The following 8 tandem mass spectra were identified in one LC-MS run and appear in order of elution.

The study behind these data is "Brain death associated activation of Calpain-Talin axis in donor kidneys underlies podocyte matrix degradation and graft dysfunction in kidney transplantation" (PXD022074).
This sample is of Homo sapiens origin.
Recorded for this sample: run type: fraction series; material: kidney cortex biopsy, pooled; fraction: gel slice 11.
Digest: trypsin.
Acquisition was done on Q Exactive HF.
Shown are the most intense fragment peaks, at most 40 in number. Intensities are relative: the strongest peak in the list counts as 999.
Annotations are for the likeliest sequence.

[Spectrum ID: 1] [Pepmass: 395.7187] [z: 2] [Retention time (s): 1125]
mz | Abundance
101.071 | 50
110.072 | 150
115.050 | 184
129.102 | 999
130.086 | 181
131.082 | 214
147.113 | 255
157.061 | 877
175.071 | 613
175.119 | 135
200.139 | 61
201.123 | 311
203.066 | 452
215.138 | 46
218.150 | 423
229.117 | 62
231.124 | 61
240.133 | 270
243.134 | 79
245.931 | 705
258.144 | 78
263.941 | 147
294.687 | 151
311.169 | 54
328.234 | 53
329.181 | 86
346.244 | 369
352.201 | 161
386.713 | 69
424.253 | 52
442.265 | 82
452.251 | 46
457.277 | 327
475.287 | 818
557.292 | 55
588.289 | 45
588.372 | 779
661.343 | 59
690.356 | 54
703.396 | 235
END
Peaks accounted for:
129.102	y1-H2O
475.287	y4
588.372	y5
175.071	a2
203.066	b2
218.150	y2
346.244	y3
457.277	y4-H2O
201.123	y2-NH3
240.133	EK-H2O internal
147.113	y1
703.396	y6
130.086	y1-NH3
352.201	y6 2+
294.687	y5 2+
329.181	EKA internal
442.265	IEKA internal
243.134	IE internal
258.144	EK internal
386.713	p-H2O 2+
229.117	DI internal
200.139	y2-H2O
311.169	EKA-H2O internal
328.234	y3-H2O
215.138	IE-CO internal
Assignment: SDIEKAK (0.99)
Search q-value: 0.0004

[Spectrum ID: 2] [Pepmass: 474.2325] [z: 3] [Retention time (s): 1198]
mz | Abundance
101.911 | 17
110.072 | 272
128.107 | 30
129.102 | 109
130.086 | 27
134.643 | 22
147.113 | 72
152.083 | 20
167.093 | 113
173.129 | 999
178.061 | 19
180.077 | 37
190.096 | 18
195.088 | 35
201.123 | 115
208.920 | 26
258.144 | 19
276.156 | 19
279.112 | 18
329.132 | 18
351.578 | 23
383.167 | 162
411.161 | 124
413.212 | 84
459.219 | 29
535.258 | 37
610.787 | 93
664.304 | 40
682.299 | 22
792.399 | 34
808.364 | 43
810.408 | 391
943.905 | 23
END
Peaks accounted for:
173.129	a2
810.408	y7
110.072	H immonium
411.161	SEGH internal
201.123	b2
167.093	GH-CO internal
129.102	y1-H2O
610.787	y11 2+
413.212	y3
147.113	y1
664.304	PTAQHE internal
535.258	PTAQH internal
195.088	GH internal
792.399	y7-H2O
130.086	y1-NH3
258.144	y2-H2O
276.156	y2
Assignment: SLSEGHPTAQHEK (0.90)
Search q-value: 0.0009

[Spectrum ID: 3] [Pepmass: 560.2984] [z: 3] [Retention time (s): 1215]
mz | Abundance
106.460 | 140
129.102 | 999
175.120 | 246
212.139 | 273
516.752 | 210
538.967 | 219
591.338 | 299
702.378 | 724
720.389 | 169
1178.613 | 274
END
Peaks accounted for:
702.378	b12 2+
591.338	y5
1178.613	y10
212.139	b2-CH4SO
175.120	y1
538.967	p-CH4SO 3+
516.752	y9-H2O 2+
720.389	y6
Assignment: M[Oxidation]KPKKENSETTLTR (0.90)
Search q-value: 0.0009

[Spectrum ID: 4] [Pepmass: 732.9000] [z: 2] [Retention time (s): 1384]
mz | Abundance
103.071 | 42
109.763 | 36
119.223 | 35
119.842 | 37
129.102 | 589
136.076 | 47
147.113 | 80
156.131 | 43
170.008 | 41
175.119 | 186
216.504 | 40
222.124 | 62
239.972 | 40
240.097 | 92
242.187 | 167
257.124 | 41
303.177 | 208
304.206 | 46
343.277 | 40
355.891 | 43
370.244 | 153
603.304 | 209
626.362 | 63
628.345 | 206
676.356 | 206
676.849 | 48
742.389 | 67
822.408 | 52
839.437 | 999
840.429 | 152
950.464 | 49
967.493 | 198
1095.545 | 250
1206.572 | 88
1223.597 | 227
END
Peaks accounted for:
839.437	y7
1095.545	y9
1223.597	y10
603.304	y10-H2O 2+
303.177	y2
628.345	y5
676.356	y11 2+
967.493	y8
175.119	y1
242.187	b2
370.244	b3
1206.572	y10-NH3
742.389	y6
626.362	b5
822.408	y7-NH3
950.464	y8-NH3
257.124	QQ internal
Assignment: IKQQQPNPVEQR (0.99)
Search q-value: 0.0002

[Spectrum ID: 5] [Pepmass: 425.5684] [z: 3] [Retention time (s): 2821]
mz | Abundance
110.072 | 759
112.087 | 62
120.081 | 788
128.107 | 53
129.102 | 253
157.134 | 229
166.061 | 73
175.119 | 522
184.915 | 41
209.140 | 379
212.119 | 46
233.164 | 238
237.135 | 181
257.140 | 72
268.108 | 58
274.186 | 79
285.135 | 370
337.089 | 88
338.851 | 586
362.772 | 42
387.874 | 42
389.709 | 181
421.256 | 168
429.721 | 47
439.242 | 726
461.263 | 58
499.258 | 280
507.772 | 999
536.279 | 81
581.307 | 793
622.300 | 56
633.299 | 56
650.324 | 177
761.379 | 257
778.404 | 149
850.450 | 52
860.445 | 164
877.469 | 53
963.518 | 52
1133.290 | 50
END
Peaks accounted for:
507.772	y7 2+
581.307	y8 2+
120.081	F immonium
110.072	H immonium
439.242	y6 2+
338.851	y7 3+
175.119	y1
209.140	HV-CO internal
285.135	FH internal
499.258	y7-NH3 2+
761.379	y5-NH3
233.164	a2
389.709	y5 2+
237.135	HV internal
860.445	y6-NH3
778.404	y5
257.140	FH-CO internal
112.087	R-NH3 immonium
461.263	y3-NH3
877.469	y6
387.874	y8 3+
Assignment: IFHVNWFRR (0.99)
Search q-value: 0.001
Another precursor seems to contribute: AIKLTVNDFVR [z=3] - y2 274.186, y3 421.256, y4 536.279, y5 650.324, y8 963.518

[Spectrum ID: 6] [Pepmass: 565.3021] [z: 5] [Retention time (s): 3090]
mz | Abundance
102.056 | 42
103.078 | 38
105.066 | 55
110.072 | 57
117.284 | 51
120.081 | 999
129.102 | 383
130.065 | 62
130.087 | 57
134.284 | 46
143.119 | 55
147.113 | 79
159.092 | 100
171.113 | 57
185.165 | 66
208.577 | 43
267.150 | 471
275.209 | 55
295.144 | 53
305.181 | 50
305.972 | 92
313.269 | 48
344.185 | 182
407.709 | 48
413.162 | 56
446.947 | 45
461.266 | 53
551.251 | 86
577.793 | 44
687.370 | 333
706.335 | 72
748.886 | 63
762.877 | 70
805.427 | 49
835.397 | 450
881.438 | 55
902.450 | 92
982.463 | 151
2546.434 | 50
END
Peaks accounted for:
129.102	y1-H2O
687.370	y6
344.185	y6 2+
159.092	W immonium
902.450	y8
147.113	y1
706.335	b12 2+
762.877	b13 2+
130.087	y1-NH3
110.072	H immonium
413.162	PEGE internal
275.209	y2
461.266	y4
407.709	b7 2+
102.056	E immonium
Assignment: LAKEEGWLAEHM[Oxidation]LILGITNPEGEKK (0.90)
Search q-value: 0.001

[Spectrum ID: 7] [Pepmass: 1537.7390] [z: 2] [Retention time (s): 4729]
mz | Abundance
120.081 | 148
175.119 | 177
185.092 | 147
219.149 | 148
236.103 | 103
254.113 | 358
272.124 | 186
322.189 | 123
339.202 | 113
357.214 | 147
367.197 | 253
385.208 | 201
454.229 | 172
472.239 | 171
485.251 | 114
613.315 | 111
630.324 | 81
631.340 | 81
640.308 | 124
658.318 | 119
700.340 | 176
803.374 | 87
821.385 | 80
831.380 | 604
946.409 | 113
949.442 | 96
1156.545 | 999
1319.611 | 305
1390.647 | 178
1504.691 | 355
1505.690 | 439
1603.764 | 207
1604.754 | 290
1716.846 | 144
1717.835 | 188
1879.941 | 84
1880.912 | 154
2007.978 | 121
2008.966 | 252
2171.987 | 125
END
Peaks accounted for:
1156.545	y9
831.380	y6
1505.690	y12 13C
254.113	PSS-H2O internal
1504.691	y12
1319.611	y10
1604.754	y13 13C
2008.966	y17 13C
1603.764	y13
385.208	PSSL internal
1717.835	y14 13C
272.124	PSS internal
1390.647	y11
175.119	y1
700.340	y5
472.239	PSSLS internal
219.149	a2
120.081	F immonium
185.092	PS internal
1716.846	y14
322.189	y2
2007.978	y17
658.318	PSSLSW internal
485.251	y3
946.409	y7
613.315	y4
631.340	b6
Assignment: FVPSSLSWYGAYLVNAYPLDMSQYFR (0.99)
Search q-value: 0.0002

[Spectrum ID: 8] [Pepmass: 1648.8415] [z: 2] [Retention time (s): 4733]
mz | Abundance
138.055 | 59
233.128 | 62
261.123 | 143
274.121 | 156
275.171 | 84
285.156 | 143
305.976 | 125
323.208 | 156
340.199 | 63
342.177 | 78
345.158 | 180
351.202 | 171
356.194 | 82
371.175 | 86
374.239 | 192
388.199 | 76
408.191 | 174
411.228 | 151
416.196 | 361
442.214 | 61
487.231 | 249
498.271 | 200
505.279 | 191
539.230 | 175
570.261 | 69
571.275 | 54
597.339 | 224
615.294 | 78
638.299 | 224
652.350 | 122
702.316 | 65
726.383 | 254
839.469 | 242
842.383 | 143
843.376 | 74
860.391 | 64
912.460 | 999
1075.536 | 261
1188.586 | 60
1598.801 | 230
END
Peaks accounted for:
912.460	y7
416.196	b5
1075.536	y8
487.231	b6
1598.801	y13
597.339	PGPVFV internal
638.299	PYFMV internal
498.271	PGPVF internal
374.239	y3
505.279	y4
345.158	b4
539.230	PYFM internal
408.191	PYF internal
351.202	PGPV internal
274.121	b3
842.383	b10-H2O
261.123	YP internal
652.350	y5
275.171	y2
342.177	AAAQ internal
615.294	b7
388.199	a5
843.376	b10-NH3
702.316	b8
860.391	b10
233.128	YP-CO internal
Assignment: AAMAAAQSGTPGPVFVELPVDVLYPYFMVQK (0.90)
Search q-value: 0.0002